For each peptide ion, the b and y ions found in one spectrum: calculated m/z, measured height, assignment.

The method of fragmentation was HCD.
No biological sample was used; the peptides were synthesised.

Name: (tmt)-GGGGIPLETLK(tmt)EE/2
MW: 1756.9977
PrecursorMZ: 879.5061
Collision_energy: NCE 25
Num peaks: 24
287.1917 5 b1
344.2131 4 b2
401.2346 3 b3
458.2561 8 b4
571.3401 100 b5
594.3397 2 y8^2+
634.3609 13 y3
668.3929 1 b6
736.4139 2 y12^2+
741.4583 45 b11^2+
747.4450 7 y4
781.4769 7 b7
805.9796 68 b12^2+
848.4927 24 y5
910.5195 17 b8
977.5353 7 y6
1011.5672 5 b9
1090.6193 2 y7
1124.6512 7 b10
1187.6721 84 y8
1300.7561 2 y9
1357.7776 2 y10
1414.7991 2 y11
1471.8206 3 y12

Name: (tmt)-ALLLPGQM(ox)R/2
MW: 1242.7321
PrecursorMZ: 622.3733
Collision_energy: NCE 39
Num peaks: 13
175.1190 30 y1
301.2073 49 b1
414.2914 55 b2
507.2344 2 y4
527.3754 91 b3
604.2872 7 y5
640.4595 100 b4
717.3712 2 y6
737.5123 1 b5
794.5338 8 b6
830.4553 1 y7
922.5923 7 b7
943.5394 2 y8

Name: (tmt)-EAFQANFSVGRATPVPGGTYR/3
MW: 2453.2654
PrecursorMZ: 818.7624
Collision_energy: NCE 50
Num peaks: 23
175.1190 80 y1
220.1186 3 y3^2+
277.1401 6 y5^2+
338.1823 14 y2
359.2128 96 b1
430.2499 100 b2
439.2299 3 y3
496.2514 6 y4
553.2729 9 y5
577.3184 83 b3
650.3256 40 y6
705.3769 72 b4
718.8778 4 b11^2+
749.3940 6 y7
776.4140 31 b5
782.9152 2 y15^2+
846.4468 28 y8
890.4570 29 b6
947.4945 4 y9
1018.5316 7 y10
1037.5254 5 b7
1124.5574 3 b8
1223.6259 2 b9

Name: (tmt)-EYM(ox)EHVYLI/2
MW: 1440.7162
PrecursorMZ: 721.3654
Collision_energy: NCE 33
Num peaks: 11
245.1860 3 y2
359.2128 1 b1
468.2101 100 b5^2+
517.7444 58 b6^2+
522.2761 1 b2
599.2760 43 b7^2+
655.8181 10 b8^2+
669.3115 3 b3
798.3541 10 b4
935.4130 7 b5
1034.4814 2 b6

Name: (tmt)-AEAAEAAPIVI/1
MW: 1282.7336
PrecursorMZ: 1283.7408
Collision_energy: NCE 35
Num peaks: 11
231.1703 3 y2
301.2073 12 b1
430.2499 32 b2
441.3072 2 y4
501.2870 34 b3
572.3242 37 b4
701.3668 100 b5
772.4039 87 b6
843.4410 43 b7
940.4937 3 b8
1053.5778 3 b9

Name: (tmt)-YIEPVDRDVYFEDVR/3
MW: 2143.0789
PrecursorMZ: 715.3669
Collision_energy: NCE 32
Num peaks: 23
175.1190 7 y1
274.1874 78 y2
389.2143 2 y3
393.2336 4 b1
506.3176 4 b2
551.8083 2 b7^2+
599.7962 7 y9^2+
609.3218 6 b8^2+
635.3602 13 b3
658.8560 2 b9^2+
665.3253 2 y5
740.3877 4 b10^2+
755.3702 10 y12^2+
813.9219 3 b11^2+
828.3887 3 y6
831.4814 4 b5
876.4336 2 y14^2+
878.4432 6 b12^2+
927.4570 3 y7
935.9567 100 b13^2+
946.5083 5 b6
985.4909 3 b14^2+
1042.4840 2 y8

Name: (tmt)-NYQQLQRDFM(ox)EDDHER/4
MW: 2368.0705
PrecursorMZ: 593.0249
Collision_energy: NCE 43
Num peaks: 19
175.1190 57 y1
221.1139 26 y3^2+
278.6273 17 y4^2+
304.1616 34 y2
336.1408 6 y5^2+
344.2131 100 b1
400.6621 2 y6^2+
441.2205 84 y3
507.2765 57 b2
556.2474 30 y4
580.8223 5 b7^2+
635.3350 34 b3
638.3358 50 b8^2+
671.2744 17 y5
711.8700 9 b9^2+
763.3936 14 b4
800.3170 9 y6
876.4777 2 b5
1004.5363 2 b6

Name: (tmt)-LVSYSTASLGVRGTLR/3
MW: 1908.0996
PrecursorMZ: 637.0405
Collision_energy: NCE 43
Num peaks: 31
175.1190 100 y1
288.2030 9 y2
301.6903 2 y5^2+
343.2543 58 b1
351.2245 2 y6^2+
379.7352 4 y7^2+
389.2507 3 y3
436.2773 4 y8^2+
442.3227 36 b2
446.2722 21 y4
479.7932 3 y9^2+
515.3118 4 y10^2+
529.3547 46 b3
565.8356 3 y11^2+
602.3733 5 y5
609.3517 6 y12^2+
690.8834 4 y13^2+
692.4180 18 b4
701.4417 1 y6
732.4246 1 b12^2+
734.3994 11 y14^2+
758.4631 2 y7
779.4501 14 b5
783.9335 11 y15^2+
868.0012 4 b15^2+
880.4977 6 b6
951.5349 4 b7
958.5792 2 y9
1029.6163 1 y10
1038.5669 3 b8
1217.6960 2 y12